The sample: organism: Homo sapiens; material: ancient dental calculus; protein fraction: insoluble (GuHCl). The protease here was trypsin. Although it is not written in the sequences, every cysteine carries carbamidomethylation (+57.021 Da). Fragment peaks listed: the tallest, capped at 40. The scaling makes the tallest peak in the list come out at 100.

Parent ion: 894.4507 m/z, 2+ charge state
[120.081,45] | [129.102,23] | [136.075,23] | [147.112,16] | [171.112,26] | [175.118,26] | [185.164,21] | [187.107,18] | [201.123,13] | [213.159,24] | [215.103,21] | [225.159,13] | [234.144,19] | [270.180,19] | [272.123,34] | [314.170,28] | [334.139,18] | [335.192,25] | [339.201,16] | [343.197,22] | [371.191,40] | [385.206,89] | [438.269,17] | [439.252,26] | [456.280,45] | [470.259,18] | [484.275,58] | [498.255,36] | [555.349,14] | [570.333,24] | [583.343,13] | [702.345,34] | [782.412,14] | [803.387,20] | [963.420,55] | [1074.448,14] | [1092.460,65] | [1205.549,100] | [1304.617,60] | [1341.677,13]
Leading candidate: LGVDVVLECTGFYTSK
ID confidence: confident
PTMs: only the fixed ones
Molecular formula: C80H126N18O26S
Precursor neutral mass: 1786.887 Da
Termini: one end was not made by the enzyme
Fragment annotation:
[120.081,45] [immonium F] | [129.102,23] [y_1-H2O] | [136.075,23] [immonium Y] | [147.112,16] [y_1] | [171.112,26] [b_2] | [175.118,26] [?] | [185.164,21] [int. VL-CO] | [187.107,18] [int. VD-CO] | [201.123,13] [?] | [213.159,24] [int. VL] | [215.103,21] [int. VD] | [225.159,13] [?] | [234.144,19] [y_2] | [270.180,19] [b_3] | [272.123,34] [int. GVD] | [314.170,28] [int. VDV] | [334.139,18] [?] | [335.192,25] [y_3] | [339.201,16] [?] | [343.197,22] [?] | [371.191,40] [int. GVDV] | [385.206,89] [b_4] | [438.269,17] [?] | [439.252,26] [?] | [456.280,45] [a_5] | [470.259,18] [?] | [484.275,58] [b_5] | [498.255,36] [y_4] | [555.349,14] [a_6] | [570.333,24] [?] | [583.343,13] [b_6] | [702.345,34] [y_6] | [782.412,14] [?] | [803.387,20] [y_7] | [963.420,55] [y_8] | [1074.448,14] [y_9-H2O] | [1092.460,65] [y_9] | [1205.549,100] [y_10] | [1304.617,60] [y_11] | [1341.677,13] [?]